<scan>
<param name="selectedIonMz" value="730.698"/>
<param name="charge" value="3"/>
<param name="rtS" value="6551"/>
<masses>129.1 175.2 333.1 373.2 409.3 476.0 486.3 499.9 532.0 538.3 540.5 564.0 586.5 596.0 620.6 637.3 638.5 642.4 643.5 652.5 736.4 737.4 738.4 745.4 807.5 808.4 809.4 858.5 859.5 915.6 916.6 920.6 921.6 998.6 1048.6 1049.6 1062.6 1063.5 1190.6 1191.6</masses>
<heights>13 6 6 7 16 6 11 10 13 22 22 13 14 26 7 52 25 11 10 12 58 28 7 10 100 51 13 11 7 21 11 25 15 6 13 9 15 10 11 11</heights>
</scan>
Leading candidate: unassigned
Observed mass: 2189.072 Da

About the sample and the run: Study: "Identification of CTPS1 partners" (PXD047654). The sample material stems from Homo sapiens. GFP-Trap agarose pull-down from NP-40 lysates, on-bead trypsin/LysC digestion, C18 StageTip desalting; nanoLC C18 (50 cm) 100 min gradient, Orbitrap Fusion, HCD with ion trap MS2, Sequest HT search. Experimental condition: strain: HEK293T; material: cells; extract: GFP-Trap immunoprecipitate, on-bead tryptic digest. Protein cleavage by trypsin. Which instrument and fragmentation? Orbitrap Fusion and HCD. Low-resolution MS/MS; allow 0.5 m/z on fragment masses.